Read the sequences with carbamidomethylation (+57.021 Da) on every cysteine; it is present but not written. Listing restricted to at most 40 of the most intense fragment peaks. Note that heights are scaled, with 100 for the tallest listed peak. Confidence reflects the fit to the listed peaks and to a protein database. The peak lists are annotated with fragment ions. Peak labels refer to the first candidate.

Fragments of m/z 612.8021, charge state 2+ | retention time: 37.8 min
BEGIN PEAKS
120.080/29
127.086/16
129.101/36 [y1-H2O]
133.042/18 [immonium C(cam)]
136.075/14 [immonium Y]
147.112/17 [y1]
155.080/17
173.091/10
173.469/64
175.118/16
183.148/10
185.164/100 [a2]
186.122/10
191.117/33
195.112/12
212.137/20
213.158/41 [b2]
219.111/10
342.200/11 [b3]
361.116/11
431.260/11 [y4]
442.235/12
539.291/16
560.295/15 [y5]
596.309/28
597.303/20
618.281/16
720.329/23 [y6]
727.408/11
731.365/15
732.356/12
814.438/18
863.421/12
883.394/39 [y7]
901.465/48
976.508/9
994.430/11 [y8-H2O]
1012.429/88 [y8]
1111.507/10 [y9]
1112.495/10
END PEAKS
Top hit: LVEYCEQGVK
Certainty: very strong
Cleavages seen: 7 of 9
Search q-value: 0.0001

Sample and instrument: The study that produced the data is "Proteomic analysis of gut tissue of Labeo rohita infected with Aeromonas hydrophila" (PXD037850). The sample was sourced from Labeo rohita. Sample details: material: intestine tissue; treatment: vehicle (PBS injection); time: 48 hours post infection. Cleavage enzyme: trypsin. Spectra from Orbitrap Fusion, fragmentation method HCD.